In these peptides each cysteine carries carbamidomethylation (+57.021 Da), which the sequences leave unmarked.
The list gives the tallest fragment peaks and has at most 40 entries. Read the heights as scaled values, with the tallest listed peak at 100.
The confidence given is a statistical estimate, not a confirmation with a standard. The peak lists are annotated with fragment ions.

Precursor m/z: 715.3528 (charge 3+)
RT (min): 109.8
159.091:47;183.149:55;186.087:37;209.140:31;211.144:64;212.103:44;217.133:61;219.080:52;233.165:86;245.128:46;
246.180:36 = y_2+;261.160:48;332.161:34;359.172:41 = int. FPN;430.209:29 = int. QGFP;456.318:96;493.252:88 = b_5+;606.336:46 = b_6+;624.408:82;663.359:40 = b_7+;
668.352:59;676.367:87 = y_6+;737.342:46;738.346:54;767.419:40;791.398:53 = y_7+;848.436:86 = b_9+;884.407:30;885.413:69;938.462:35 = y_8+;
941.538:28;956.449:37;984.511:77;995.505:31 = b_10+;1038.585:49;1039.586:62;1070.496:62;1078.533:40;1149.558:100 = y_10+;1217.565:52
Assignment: HGAINLGQGFPNFDGPEFVK 0.90
Modifications: none
Error: -5.6 ppm
Bond coverage: 9 of 19
Order not fixed by the main ion series: H1-N5, Q8-G9, P11-N12, G15-F18, V19-K20

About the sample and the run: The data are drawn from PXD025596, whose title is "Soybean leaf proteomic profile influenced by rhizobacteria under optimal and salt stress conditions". The sample was prepared from Glycine max. Conditions of this sample: material: leaf; setting: growth chamber, vermiculite; time: 28 days after planting. Enzyme used for proteolysis: trypsin. Instrument: Q Exactive HF.